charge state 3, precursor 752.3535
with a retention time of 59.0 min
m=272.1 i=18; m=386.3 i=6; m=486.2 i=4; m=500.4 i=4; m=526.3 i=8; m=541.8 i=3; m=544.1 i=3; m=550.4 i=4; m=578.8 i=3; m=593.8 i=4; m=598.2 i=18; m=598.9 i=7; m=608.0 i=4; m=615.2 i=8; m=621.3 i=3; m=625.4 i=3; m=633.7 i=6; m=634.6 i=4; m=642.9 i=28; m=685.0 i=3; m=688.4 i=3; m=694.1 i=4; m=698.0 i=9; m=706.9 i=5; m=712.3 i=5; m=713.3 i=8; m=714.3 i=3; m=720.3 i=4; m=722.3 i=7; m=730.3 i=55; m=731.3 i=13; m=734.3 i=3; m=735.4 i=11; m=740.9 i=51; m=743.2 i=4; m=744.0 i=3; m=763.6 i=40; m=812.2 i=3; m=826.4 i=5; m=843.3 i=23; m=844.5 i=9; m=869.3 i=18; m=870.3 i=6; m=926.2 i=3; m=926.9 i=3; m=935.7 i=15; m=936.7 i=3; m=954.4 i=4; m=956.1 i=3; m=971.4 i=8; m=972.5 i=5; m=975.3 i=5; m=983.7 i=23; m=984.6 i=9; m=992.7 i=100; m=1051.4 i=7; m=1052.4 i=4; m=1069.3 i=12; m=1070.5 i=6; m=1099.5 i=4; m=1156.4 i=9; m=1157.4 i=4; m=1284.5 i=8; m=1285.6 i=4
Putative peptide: [+27.9949]-NLHQSNFSLSGAQIDDNNPR (prob. 0.45); alternatively NLHQS[+27.9949]NFSLSGAQIDDNNPR (prob. 0.30); alternatively another sequence or form (prob. 0.25)
Same sequence; the site is what is uncertain.
Precursor neutral mass: 2254.039 Da
Peak identities, taking the likeliest candidate: y2 (272.1); y3 (386.3); y8²⁺ (486.2); y10²⁺ (550.4); b10²⁺ (578.8); y11²⁺ (593.8); y5-NH3 or b11-H2O²⁺ (598.2); y5 (615.2); b12²⁺ (642.9); b13-H2O²⁺ (698.0); b13²⁺ (706.9); y6-H2O (712.3); y6-NH3 (713.3); y6-NH3 iso1 (714.3); b6 (722.3); y6 (730.3); y6 iso1 (731.3); b14²⁺ (763.6); y7-NH3 (826.4); y7 (843.3); y7 iso1 (844.5); b7 (869.3); b7 iso1 (870.3); b17²⁺ (935.7); y8-NH3 (954.4); y8 (971.4); y8 iso1 (972.5); b18-H2O²⁺ or b18-NH3²⁺ (983.7); b18²⁺ (992.7); b9-H2O (1051.4); b9 (1069.3); b9 iso1 (1070.5); y10 (1099.5); b10 (1156.4); b10 iso1 (1157.4); b12 (1284.5); b12 iso1 (1285.6)

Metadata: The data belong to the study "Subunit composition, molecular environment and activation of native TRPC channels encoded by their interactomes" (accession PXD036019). Species listed for the study: Mus musculus and Rattus norvegicus. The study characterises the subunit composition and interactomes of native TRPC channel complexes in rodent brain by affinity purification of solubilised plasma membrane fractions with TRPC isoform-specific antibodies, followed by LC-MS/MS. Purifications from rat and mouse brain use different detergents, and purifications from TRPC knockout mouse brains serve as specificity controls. The sample: material: brain plasma membrane-enriched fraction; extract: solubilised in ComplexioLyte CL-91. The proteins had been digested by trypsin. Expect fragment mass errors of up to 0.5 m/z.